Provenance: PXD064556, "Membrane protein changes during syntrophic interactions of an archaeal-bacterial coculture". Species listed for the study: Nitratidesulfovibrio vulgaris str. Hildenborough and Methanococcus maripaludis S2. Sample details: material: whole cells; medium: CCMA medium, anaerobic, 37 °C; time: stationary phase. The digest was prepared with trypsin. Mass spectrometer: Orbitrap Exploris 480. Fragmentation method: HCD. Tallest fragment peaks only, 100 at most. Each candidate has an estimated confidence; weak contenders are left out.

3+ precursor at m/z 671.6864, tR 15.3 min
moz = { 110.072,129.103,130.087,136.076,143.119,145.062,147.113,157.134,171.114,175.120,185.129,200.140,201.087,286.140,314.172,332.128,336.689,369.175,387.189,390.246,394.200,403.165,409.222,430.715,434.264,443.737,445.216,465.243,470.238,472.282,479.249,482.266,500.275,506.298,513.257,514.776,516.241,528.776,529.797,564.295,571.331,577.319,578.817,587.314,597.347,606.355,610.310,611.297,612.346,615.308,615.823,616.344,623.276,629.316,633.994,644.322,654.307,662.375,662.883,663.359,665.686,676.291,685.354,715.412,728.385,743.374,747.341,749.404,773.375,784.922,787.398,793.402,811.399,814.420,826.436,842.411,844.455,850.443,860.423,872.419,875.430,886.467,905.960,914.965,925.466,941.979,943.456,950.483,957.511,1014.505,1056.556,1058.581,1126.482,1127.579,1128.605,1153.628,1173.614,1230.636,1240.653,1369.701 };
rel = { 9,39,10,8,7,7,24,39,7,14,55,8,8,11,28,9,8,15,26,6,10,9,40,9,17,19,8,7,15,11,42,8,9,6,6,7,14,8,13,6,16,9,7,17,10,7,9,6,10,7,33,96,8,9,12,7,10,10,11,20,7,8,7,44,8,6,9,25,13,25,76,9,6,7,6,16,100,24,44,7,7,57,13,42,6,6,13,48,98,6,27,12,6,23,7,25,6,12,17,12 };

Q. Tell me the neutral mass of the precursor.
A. It is 2012.037 Da, since (m/z − 1.00728) × 3 gives that value.

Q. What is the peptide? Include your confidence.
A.
  IAEMAKESPVAVDTHSTVK 99%

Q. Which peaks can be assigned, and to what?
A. {"147.113": "y1 +K", "434.264": "y4 +STV", "336.689": "y6^2 +TH", "787.398": "y7 +D", "394.200": "y7^2", "886.467": "y8 +V", "443.737": "y8^2", "957.511": "y9 +A", "1153.628": "y11 +PV", "577.319": "y11^2", "1240.653": "y12 +S", "1369.701": "y13 +E", "685.354": "y13^2", "749.404": "y14^2 +K", "784.922": "y15^2 +A", "850.443": "y16^2 +M", "914.965": "y17^2 +E", "610.310": "y17^3", "950.483": "y18^2 +A", "633.994": "y18^3", "185.129": "b2 +IA", "314.172": "b3 +E", "445.216": "b4 +M", "860.423": "b8", "430.715": "b8^2", "528.776": "b10^2 +PV", "1127.579": "b11 +A", "564.295": "b11^2", "129.103": "y1-H2O", "130.087": "y1-NH3", "905.960": "y17-H2O^2", "941.979": "y18-NH3^2", "842.411": "b8-H2O", "470.238": "b9-H2O^2", "875.430": "b17-H2O^2", "925.466": "b18-NH3^2", "157.134": "a2", "665.686": "prec-H2O^3", "200.140": "int AK", "201.087": "int AE", "332.128": "int AEM", "403.165": "int AEMA", "482.266": "int PVAVD", "110.072": "imm H"}
Likely co-fragmented peptide: IGDTIEVPEKSR, 2+, precursor 672.36. Ions: b2 171.114, y1 175.120, b3 286.140, b4 387.189, y3 390.246, b5 500.275, y5 616.344, b6 629.316, y6 715.412, b7 728.385, y7 844.455, y10 1173.614, y11 1230.636